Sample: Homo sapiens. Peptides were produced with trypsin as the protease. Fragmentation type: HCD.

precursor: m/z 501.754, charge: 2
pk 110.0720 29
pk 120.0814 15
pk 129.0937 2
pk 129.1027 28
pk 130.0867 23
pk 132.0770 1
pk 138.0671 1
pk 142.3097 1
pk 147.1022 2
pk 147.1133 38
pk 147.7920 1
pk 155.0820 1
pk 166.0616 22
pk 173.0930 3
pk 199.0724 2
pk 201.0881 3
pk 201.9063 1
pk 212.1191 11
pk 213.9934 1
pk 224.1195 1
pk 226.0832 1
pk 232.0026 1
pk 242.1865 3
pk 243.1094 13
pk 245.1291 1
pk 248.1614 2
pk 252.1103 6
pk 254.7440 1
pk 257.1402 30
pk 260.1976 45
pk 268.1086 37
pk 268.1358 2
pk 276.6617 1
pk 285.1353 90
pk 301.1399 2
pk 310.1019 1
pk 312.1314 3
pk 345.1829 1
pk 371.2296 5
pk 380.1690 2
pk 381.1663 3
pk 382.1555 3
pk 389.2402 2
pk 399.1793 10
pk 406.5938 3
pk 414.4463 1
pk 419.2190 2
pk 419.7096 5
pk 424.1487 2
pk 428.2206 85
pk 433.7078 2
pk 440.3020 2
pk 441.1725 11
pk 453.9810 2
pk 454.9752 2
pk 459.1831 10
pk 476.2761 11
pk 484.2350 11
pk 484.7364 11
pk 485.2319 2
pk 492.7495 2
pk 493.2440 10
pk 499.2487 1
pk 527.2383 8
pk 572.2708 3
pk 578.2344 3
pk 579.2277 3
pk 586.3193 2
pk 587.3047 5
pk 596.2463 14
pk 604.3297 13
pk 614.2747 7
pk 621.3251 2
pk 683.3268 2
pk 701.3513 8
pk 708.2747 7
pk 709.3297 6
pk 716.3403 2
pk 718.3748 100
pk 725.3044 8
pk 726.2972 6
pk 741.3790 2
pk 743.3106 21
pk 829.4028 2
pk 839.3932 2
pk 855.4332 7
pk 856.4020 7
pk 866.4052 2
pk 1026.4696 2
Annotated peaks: 110.07 (immonium H), 120.08 (immonium F), 129.10 (y1-18), 130.09 (y1-17), 147.11 (y1), 242.19 (y2-18), 243.11 (NQ internal), 252.11 (HN internal), 257.14 (a2), 260.20 (y2), 285.14 (b2), 371.23 (y3-18), 380.17 (HNQ internal), 381.17 (b3-18), 382.16 (b3-17), 389.24 (y3), 399.18 (b3), 419.22 (y7-18^2+), 419.71 (y7-17^2+), 428.22 (y7^2+), 459.18 (NQSE internal), 476.28 (y4), 492.75 (p-18^2+), 493.24 (p-17^2+), 527.24 (b4), 586.32 (y5-18), 587.30 (y5-17), 604.33 (y5), 614.27 (b5), 701.35 (y6-17), 718.37 (y6), 725.30 (b6-18), 743.31 (b6), 855.43 (y7), 856.40 (b7)
Putative peptide: FHNQSELK
Confidence in the match: 99%
Modified residues: none; Monoisotopic mass: 1001.4930 Da; Explained intensity: 75%; Cleavages seen: 7 of 7; Protein: Sclerostin (SOST, Q9BQB4); Protein positions: 173-180; Measured neutral mass: 1001.493 Da